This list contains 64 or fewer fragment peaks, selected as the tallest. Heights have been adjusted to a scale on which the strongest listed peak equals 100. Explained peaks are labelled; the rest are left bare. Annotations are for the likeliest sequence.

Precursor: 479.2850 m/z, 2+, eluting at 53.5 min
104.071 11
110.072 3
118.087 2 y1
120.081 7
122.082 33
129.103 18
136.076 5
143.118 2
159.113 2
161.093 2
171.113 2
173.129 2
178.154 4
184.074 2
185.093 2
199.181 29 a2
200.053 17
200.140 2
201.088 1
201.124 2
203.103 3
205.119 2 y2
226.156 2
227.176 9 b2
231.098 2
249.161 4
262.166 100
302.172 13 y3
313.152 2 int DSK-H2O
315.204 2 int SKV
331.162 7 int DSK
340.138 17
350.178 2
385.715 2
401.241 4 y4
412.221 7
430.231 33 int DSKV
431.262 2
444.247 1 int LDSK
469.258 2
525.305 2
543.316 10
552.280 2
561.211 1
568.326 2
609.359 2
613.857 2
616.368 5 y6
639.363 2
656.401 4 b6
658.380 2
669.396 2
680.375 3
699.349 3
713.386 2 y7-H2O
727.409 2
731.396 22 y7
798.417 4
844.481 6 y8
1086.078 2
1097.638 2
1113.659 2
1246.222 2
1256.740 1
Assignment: LLDSKVPSV 0.99
Modifications: none
Formula: C43H76N10O14
Cleavages seen: 7 of 8
Source protein: Integrin beta-4 (ITGB4, P16144)
Taxon: Homo sapiens
Measured neutral mass: 956.555 Da
Order not fixed by the main ion series: S4-K5

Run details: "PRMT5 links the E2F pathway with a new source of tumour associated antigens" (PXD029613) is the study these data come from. Sample: Homo sapiens. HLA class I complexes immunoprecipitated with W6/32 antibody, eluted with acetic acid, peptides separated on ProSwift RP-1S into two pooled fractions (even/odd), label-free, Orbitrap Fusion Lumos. Recorded for this sample: strain: HCT116; material: colon cancer cells. No protease step here; the peptides were measured undigested. The data come from Orbitrap Fusion Lumos.